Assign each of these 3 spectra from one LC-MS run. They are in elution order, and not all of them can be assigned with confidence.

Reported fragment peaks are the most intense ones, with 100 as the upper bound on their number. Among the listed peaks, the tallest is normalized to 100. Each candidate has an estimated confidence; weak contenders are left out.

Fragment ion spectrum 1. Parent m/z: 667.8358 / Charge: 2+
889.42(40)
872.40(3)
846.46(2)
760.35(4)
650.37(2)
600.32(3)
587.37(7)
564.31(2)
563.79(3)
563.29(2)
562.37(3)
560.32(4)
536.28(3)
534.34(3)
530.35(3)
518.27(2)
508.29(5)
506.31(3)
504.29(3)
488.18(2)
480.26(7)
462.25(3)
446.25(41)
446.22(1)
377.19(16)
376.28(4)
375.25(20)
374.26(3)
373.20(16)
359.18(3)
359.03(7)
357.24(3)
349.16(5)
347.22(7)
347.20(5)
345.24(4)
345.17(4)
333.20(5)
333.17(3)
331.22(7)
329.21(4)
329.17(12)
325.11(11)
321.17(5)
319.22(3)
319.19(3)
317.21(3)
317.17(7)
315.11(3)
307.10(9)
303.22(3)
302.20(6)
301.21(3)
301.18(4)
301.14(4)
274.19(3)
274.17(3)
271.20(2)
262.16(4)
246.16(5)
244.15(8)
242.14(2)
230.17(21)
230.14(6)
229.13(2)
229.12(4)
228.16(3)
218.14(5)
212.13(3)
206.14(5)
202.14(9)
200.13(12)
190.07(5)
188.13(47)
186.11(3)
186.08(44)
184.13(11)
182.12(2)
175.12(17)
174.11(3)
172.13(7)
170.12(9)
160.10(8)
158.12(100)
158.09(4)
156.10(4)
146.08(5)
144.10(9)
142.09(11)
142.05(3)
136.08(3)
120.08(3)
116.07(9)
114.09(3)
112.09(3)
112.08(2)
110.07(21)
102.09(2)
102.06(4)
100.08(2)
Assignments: 175.12 = y1+ | 246.16 = y2+ | 347.20 = y3+ | 889.42 = y8+ | 331.22 = b1+ | 446.25 = b2+ | 600.32 = b4+ | 760.35 = b5+ | 158.09 = y1-NH3+ | 229.13 = y2-NH3+ | 872.40 = y8-NH3+ | 303.22 = a1+ | 102.06 = E immonium | 112.09 = R-NH3 immonium | 230.17 = tag ion
Peptide call: [TMT6plex]-TDPGC[Carbamidomethyl]VETAR
Reliability: 80%
Next best: anything else 20%

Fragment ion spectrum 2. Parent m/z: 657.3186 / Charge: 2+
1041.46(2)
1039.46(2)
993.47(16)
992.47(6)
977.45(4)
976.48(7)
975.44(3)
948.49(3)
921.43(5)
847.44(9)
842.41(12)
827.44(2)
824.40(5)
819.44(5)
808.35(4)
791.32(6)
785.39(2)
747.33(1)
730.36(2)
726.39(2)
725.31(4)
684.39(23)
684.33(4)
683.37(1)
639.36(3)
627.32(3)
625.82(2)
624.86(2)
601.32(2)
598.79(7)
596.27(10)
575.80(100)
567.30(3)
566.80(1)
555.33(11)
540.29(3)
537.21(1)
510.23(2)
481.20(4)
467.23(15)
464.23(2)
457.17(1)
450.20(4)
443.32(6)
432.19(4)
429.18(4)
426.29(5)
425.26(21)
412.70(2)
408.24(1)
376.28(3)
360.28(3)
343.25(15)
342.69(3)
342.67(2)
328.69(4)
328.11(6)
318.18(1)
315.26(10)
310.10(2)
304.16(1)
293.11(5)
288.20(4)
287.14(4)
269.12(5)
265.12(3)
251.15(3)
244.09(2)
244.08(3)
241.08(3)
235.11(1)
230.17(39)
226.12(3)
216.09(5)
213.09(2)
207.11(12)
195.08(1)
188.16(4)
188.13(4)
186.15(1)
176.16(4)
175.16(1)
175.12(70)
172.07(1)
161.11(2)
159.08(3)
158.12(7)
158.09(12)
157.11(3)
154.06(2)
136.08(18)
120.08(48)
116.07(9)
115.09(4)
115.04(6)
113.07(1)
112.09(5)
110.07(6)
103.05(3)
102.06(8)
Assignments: none
Peptide call: no peptide assigned

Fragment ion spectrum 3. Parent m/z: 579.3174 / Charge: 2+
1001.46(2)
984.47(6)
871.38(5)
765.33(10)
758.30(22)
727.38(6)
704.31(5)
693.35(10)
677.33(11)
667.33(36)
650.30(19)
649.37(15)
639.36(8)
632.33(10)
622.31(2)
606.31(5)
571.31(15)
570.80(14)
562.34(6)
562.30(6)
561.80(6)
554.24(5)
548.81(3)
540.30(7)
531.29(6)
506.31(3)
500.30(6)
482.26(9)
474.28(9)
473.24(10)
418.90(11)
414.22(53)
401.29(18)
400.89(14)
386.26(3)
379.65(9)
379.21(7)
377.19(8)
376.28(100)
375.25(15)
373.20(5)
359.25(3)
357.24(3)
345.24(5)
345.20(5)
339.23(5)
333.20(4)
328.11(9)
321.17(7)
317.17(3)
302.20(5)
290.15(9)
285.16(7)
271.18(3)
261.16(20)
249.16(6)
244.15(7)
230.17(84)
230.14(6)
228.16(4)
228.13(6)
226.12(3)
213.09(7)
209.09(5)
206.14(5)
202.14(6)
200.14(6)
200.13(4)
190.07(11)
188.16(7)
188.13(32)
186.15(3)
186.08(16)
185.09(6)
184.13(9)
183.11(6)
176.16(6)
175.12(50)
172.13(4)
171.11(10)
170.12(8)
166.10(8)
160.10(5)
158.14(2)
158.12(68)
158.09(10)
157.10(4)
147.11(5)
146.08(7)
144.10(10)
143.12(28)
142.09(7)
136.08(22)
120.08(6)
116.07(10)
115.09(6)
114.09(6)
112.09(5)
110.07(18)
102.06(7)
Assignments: none
Peptide call: unassigned

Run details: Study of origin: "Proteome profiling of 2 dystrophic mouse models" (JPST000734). Species of origin: Mus musculus. Recorded for this sample: strain: C57BL/6 background; material: tibialis anterior muscle; health: mixed: healthy and Duchenne muscular dystrophy models; multiplexed genotypes: wild type, mdx, mdx52 (3 mice each); fraction: IEF fraction 29. Digestion of the proteins employed trypsin. MS instrument: Q Exactive | fragmentation: HCD.